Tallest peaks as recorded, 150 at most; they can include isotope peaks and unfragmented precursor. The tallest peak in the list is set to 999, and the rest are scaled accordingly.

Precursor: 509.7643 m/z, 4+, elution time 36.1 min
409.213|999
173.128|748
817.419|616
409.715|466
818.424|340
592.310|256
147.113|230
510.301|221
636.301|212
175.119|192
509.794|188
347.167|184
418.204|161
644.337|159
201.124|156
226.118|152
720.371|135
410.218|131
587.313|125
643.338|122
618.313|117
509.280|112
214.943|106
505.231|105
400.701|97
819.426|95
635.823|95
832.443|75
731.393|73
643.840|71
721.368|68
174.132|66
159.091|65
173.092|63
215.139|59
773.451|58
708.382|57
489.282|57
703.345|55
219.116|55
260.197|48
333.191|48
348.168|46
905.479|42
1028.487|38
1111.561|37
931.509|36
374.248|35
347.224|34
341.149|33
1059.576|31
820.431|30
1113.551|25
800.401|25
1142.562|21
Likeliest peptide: KTGYGEINGNAGEREISLK [probable]
Mods: none; Theoretical neutral mass: 2035.0334 Da; Precursor error: -2.6 ppm; Intensity explained: 12%; Bond coverage: 7 of 18; From protein: FMR1-interacting protein NUFIP2 (Nufip2, Q5F2E7); Organism: Mus musculus; Precursor neutral mass: 2035.028 Da; Residues the ladder does not order: K1-E6, G9-A11, G12-I16
Matched peaks: 147.113 -> y(1), 260.197 -> y(2), 347.224 -> y(3), 587.313 -> y(11)++, 635.823 -> y(12)-NH3++, 636.301 -> b(6), 644.337 -> y(12)++, 931.509 -> y(8)

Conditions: The sample material stems from Mus musculus. Recorded for this sample: material: nuclear extract; extract: GFP-trap immunoprecipitate. Protease for the digest: trypsin. MS2 spectra: HCD, acquired on Q Exactive HF-X.